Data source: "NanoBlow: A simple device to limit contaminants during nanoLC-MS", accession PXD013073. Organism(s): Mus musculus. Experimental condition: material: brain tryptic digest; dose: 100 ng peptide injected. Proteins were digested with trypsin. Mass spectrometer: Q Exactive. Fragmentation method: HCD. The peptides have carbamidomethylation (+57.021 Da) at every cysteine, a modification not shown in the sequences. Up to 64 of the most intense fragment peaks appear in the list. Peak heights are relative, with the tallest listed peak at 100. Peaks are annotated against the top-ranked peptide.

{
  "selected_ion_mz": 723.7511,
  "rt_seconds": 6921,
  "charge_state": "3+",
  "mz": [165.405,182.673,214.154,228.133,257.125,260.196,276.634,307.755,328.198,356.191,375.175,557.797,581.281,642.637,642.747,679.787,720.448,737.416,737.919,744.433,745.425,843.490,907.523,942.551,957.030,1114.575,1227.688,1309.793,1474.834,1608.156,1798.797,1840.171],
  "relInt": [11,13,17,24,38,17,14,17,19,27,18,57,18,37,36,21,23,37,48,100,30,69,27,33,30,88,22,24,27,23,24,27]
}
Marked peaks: y2 +IK 260.196; y7 744.433; y8 +V 843.490; y9 +V 942.551; y14++ 737.416; y17++ +VQI 907.523; b3 +AGQ 257.125; b4 +V 356.191; b11 1114.575; b12 +I 1227.688; a4 328.198; int QV 228.133; y14++ isotope 737.919
Putative peptide: AGQVVQIPVAEIVVGDIAQIK with a sodium ion in place of a proton (+21.982 Da); the site is not settled
Estimated probability: 0.40
Precursor neutral mass: 2168.231 Da